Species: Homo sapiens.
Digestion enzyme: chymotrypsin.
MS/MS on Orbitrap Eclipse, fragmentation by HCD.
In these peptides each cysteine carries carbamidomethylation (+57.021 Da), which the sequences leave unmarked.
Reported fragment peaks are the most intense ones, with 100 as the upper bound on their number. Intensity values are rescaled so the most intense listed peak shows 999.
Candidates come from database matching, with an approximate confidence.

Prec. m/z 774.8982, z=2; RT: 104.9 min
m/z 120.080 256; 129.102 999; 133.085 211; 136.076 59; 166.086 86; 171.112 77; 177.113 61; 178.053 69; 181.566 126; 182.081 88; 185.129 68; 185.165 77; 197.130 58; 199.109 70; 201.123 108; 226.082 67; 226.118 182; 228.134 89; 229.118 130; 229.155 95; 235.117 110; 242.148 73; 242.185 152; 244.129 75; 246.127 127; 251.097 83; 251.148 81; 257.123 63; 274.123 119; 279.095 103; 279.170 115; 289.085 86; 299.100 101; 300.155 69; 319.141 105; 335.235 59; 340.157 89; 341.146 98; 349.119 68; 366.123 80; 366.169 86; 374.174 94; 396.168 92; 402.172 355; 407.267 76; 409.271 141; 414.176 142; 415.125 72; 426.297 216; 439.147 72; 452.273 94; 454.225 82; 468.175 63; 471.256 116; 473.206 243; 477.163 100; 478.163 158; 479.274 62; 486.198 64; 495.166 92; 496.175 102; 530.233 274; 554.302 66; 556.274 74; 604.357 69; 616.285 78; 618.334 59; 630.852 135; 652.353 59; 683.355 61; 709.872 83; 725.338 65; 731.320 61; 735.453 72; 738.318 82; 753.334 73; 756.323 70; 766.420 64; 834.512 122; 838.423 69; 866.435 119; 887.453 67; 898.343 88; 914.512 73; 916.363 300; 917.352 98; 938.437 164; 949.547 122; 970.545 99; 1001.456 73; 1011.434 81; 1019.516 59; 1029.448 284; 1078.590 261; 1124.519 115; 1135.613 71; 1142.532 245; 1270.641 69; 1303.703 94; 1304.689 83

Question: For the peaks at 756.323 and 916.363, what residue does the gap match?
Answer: Between the peaks lies a gap of 160.040, matching cysteine (C) with carbamidomethylation, for which the residue mass is 160.031.

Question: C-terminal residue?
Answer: Phenylalanine, written F.

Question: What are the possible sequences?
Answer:
* EFHGLGDCIIKIF	very strong, 99%

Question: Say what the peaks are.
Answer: 120.080 -> Imm-F | 166.086 -> y(1) | 228.134 -> int(GLG) | 279.170 -> y(2) | 396.168 -> b(3)-18 | 407.267 -> y(3) | 414.176 -> b(3) | 683.355 -> b(12)-18^2 | 738.318 -> b(7)-18 | 756.323 -> b(7) | 898.343 -> b(8)-18 | 916.363 -> b(8) | 1001.456 -> a(9) | 1011.434 -> b(9)-18 | 1029.448 -> b(9) | 1078.590 -> y(9) | 1124.519 -> b(10)-18 | 1135.613 -> y(10) | 1142.532 -> b(10) | 1270.641 -> b(11)

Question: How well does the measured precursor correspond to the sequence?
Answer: +0.8 ppm, based on a calculated m/z of 774.8976.

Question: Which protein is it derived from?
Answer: ADP/ATP translocase 1 (SLC25A4, P12235), residues 153 to 165.